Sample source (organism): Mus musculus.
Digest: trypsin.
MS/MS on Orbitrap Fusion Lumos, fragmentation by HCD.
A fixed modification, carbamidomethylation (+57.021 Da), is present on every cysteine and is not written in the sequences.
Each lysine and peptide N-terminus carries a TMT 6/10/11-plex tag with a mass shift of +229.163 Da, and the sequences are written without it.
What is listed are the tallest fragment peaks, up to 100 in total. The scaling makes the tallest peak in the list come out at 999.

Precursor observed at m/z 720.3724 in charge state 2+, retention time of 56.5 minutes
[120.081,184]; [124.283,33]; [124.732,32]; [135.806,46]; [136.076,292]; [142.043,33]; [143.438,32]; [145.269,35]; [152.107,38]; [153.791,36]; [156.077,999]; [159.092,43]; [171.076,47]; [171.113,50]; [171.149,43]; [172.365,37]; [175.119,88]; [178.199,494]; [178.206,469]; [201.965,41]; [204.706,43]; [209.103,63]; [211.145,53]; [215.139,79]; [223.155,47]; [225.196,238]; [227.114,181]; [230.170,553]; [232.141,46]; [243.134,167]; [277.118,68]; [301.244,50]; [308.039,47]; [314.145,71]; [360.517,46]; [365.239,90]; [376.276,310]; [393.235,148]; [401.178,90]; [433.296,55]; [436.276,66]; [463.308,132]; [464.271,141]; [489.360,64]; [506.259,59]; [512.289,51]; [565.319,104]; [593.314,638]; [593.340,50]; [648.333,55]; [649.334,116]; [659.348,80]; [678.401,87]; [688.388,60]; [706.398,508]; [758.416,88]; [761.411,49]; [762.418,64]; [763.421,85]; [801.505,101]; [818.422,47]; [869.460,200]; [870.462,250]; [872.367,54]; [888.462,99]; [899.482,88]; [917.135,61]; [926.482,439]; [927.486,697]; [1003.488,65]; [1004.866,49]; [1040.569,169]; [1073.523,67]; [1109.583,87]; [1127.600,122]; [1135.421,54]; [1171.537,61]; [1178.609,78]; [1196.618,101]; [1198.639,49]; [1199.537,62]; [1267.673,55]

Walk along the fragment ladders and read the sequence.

The uncharged mass of the precursor at m/z 720.3724 (2+) is 1438.730 Da.

The y series is read from the C-terminus and starts from water plus a proton (19.018):
y1 156.077: +137.059 = H
y2 227.114: +71.037 = A
y3 314.145: +87.031 = S
y4 401.178: +87.033 = S
Beyond the last y ion, up to the whole peptide (MH+): 1038.56 = a gap of unknown composition

b series read N-terminus first; origin at a proton (1.007):
b1 393.235: +392.228 = Y with the terminal +229.16
b2 464.271: +71.036 = A
b3 593.314: +129.043 = E
b4 706.398: +113.084 = L/I
b5 869.460: +163.062 = Y
b6 926.482: +57.022 = G

Between the cleavages of b 926.482 and y 401.178, by the precursor mass: 113.08 = L/I

Match = YAEIYGISSAH, mass (calc.) = 1438.730 Da. Note that the steps do not separate L from I.

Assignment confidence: 0.99
Ion assignments: 156.077 -> y1, 227.114 -> y2, 314.145 -> y3, 401.178 -> y4, 393.235 -> b1, 464.271 -> b2, 593.314 -> b3, 706.398 -> b4, 869.460 -> b5, 926.482 -> b6, 209.103 -> y2-H2O, 688.388 -> b4-H2O, 365.239 -> a1, 436.276 -> a2, 565.319 -> a3, 678.401 -> a4, 136.076 -> Y immonium, 230.170 -> intact tag